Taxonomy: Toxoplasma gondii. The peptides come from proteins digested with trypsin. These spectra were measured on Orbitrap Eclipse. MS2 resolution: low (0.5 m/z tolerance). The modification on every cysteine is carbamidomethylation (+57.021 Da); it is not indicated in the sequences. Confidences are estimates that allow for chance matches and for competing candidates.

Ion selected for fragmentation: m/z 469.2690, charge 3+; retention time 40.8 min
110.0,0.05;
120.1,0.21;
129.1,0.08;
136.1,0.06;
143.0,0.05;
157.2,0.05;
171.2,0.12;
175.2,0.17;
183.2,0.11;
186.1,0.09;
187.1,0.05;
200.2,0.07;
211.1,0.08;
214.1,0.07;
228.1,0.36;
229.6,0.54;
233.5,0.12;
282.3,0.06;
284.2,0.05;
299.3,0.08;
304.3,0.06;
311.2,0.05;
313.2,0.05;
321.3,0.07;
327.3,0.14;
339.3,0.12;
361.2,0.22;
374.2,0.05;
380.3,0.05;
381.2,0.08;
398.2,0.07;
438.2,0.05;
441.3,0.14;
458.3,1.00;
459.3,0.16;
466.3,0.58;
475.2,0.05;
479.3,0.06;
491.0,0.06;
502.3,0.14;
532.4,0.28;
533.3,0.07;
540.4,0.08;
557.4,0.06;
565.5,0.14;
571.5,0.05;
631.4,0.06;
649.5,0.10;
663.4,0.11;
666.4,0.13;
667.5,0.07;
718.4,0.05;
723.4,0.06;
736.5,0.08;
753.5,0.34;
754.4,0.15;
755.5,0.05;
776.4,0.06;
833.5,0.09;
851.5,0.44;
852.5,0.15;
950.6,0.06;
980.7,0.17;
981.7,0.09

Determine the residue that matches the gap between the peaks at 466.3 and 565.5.
They sit 99.2 apart, and that matches valine (V) (residue mass 99.1).

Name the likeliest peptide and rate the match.
INVVGGISTVPHGR, 99%

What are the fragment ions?
157.2  y_1-H2O+
175.2  y_1+
200.2  a_2+
228.1  b_2+
299.3  a_3+
327.3  b_3+
466.3  y_4+
491.0  y_10++
540.4  b_6+ or y_11++
565.5  y_5+
649.5  y_6-NH3+
666.4  y_6+
667.5  y_6+ isotope
723.4  b_8-NH3+
753.5  y_7+
754.4  y_7+ isotope
980.7  y_10+
981.7  y_10+ isotope

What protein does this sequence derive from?
Uncharacterized protein (TGRH88_005090, A0A7J6KDA0), residues 1386 to 1399.

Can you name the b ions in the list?
b2 and b3.

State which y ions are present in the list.
y1, y4, y5, y6, y7 and y10.